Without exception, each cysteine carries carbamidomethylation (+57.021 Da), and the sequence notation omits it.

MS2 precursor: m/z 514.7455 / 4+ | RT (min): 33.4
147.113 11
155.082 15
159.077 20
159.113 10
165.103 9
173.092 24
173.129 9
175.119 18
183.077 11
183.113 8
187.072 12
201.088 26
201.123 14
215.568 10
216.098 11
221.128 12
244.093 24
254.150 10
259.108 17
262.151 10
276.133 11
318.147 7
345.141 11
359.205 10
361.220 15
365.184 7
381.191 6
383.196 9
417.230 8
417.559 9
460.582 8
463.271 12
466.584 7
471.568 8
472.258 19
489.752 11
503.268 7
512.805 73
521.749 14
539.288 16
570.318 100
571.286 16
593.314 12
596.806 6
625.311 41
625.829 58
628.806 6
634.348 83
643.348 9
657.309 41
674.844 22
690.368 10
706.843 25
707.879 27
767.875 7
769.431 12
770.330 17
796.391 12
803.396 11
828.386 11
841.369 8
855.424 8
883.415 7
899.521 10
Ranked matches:
1. EAVTGGEVGDVHM(+15.99)M(+15.99)HIVSR | confident, 99%
Elemental formula: C84H138N26O30S2
Calculated monoisotopic mass: 2054.9514 Da
Mass error: +0.7 ppm
Share of listed intensity explained: 35%
Backbone bonds with an ion: 9 of 18
Organism: Ectocarpus siliculosus
Precursor neutral mass: 2054.953 Da
Peak labels: 173.092 is a2; 175.119 is y1; 183.077 is b2-18; 201.088 is b2; 216.098 is internal TGG; 244.093 is internal GGE; 262.151 is y2; 345.141 is internal TGGE; 361.220 is y3; 381.191 is y9^3; 383.196 is b4-18; 471.568 is y12^3; 489.752 is y8-64^2; 521.749 is y8^2; 539.288 is y9-64^2; 571.286 is y9^2; 625.311 is y11-64^2; 657.309 is y11^2; 674.844 is y12-64^2; 706.843 is y12^2; 796.391 is y15-64^2; 828.386 is y15^2

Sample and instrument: The biological source of the sample is Ectocarpus siliculosus. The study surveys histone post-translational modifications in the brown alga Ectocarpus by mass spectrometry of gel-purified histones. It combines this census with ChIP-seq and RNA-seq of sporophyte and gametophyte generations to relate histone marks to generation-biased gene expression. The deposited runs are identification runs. Recorded for this sample: strain: Ec32; material: histones from isolated nuclei; extract: acid-extracted histones, SDS-PAGE gel band, protease digest. Protease for the digest: trypsin. MS/MS on Q Exactive HF-X, fragmentation by HCD.